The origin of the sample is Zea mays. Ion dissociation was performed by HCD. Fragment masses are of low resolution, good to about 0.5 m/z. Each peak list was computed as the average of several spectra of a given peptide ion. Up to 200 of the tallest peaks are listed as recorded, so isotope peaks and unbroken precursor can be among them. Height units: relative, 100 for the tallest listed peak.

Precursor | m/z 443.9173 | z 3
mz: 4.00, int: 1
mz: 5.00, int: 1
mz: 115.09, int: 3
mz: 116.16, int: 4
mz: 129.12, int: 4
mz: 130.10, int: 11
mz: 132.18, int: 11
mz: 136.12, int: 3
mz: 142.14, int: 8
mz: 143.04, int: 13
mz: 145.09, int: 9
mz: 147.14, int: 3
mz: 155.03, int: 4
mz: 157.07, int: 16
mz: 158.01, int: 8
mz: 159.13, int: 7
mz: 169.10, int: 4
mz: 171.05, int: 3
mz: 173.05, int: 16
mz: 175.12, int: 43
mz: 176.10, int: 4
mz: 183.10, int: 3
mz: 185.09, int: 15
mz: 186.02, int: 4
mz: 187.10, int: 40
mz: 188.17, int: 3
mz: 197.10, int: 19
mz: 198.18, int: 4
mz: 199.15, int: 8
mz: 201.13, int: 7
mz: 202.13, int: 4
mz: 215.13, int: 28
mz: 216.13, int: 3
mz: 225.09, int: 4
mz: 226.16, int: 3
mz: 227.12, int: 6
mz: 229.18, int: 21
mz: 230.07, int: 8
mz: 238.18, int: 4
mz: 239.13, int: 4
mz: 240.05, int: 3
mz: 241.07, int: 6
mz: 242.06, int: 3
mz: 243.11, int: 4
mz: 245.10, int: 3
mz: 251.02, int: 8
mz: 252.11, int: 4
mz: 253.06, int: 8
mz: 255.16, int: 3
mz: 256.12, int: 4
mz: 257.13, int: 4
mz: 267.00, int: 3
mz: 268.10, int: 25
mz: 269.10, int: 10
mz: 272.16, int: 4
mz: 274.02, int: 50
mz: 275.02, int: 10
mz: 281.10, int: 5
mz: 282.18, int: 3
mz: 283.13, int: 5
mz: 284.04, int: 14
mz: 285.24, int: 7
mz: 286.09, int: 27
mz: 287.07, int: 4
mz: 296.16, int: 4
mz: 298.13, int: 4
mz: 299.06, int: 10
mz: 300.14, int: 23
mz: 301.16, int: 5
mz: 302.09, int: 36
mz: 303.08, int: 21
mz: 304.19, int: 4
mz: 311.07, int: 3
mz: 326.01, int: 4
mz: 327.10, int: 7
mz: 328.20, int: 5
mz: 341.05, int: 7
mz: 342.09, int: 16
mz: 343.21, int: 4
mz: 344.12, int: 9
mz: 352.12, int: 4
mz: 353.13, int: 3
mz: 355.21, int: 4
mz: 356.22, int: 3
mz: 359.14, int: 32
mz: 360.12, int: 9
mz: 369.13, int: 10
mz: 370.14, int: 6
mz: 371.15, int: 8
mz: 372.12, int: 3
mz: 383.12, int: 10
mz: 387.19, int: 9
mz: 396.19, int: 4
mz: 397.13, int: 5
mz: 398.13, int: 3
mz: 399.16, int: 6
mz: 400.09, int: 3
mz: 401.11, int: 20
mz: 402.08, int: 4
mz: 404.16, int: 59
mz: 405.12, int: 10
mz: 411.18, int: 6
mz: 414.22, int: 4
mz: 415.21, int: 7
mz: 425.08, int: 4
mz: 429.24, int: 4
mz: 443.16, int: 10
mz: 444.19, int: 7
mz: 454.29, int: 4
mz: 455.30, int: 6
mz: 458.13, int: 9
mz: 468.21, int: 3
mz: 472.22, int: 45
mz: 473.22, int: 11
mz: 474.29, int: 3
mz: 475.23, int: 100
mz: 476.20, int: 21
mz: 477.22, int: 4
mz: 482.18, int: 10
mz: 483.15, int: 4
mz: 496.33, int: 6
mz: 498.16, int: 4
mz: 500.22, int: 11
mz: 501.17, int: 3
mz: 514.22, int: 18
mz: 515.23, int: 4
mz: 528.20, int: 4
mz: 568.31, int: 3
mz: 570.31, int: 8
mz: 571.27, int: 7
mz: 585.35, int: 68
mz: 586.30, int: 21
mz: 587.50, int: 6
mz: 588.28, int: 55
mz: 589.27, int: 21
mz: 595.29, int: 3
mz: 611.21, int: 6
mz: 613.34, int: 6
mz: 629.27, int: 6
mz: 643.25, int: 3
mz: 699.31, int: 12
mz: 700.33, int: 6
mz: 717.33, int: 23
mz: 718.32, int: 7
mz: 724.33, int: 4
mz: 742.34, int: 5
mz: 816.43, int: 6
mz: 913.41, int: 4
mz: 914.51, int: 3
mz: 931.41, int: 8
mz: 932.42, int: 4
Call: ITALDVELATQR, probability 99%
Formula: C57H100N16O20 | Calculated mass: 1328.7300 Da | Share of listed intensity explained: 40% | Bond coverage: 10 of 11
What each peak is:
157.07: y1-18
175.12: y1
187.10: a2
197.10: b2-18
215.13: b2
268.10: b3-18
286.09: b3
303.08: y2
359.14: y6^2
387.19: y3-17
399.16: b4
404.16: y3
405.12: y3 isotope
475.23: y4
476.20: y4 isotope
514.22: b5 or b10^2
570.31: y5-18
588.28: y5
589.27: y5 isotope
613.34: b6
699.31: y6-18
717.33: y6
718.32: y6 isotope
742.34: b7
816.43: y7
931.41: y8
932.42: y8 isotope